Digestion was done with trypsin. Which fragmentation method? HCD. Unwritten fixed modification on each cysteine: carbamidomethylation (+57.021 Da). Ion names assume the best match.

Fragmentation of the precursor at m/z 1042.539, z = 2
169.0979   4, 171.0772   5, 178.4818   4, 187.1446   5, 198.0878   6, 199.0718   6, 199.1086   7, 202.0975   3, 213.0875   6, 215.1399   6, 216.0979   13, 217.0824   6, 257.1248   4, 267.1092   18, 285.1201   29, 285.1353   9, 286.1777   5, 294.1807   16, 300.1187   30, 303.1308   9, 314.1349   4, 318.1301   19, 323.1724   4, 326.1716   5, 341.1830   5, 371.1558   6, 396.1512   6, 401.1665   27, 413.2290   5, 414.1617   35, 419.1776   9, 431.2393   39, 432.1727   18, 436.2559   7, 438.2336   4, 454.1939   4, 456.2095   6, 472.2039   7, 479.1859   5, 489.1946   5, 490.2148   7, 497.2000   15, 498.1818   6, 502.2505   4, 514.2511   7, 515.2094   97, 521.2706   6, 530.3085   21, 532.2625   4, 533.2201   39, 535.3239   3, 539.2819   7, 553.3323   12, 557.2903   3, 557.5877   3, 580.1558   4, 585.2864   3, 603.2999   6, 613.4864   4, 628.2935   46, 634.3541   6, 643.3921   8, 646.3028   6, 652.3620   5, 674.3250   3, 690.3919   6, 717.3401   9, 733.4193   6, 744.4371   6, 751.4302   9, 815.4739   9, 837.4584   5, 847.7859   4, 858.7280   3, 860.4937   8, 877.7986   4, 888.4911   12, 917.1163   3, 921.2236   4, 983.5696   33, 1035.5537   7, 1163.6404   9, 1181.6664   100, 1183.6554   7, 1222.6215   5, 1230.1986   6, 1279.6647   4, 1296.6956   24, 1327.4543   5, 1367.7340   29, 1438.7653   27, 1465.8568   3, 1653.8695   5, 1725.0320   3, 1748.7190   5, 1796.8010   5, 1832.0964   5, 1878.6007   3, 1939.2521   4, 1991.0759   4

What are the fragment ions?
y11 1181.6664
b5-H2O 515.2094
b6-H2O 628.2935
b5 533.2201
y3 431.2393
b4-H2O 414.1617
y9 983.5696
internal TSE-H2O 300.1187
b3-H2O 285.1201
y13 1367.7340
y14 1438.7653
y12 1296.6956
y4 530.3085
internal TSE 318.1301
b4 432.1727
y2 294.1807
b2 216.0979
internal PAATIV 553.3323
b3 303.1308
internal TSET 419.1776
internal HF 285.1353
y7 815.4739
b7 717.3401
y5 643.3921
internal PT 199.1086
internal PTPAAT 539.2819
y6 744.4371
internal SE-H2O 199.0718
b6 646.3028
b2-H2O 198.0878
internal SE 217.0824
internal DP 213.0875
internal TL 215.1399
y3-H2O 413.2290
internal TLA 286.1777
internal TPAA 341.1830
internal TL-CO 187.1446
y12-NH3 1279.6647
internal PA 169.0979
internal DPT 314.1349
internal PTPAA 438.2336

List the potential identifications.
[+43.0058]-ATSETLAADPTPAATIVHFK (prob. 0.99)

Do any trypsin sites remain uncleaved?
There are none.

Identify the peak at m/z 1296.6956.
Peak at m/z 1296.6956, assigned y12: the last 12 residues (DPTPAATIVHFK), charge 1+.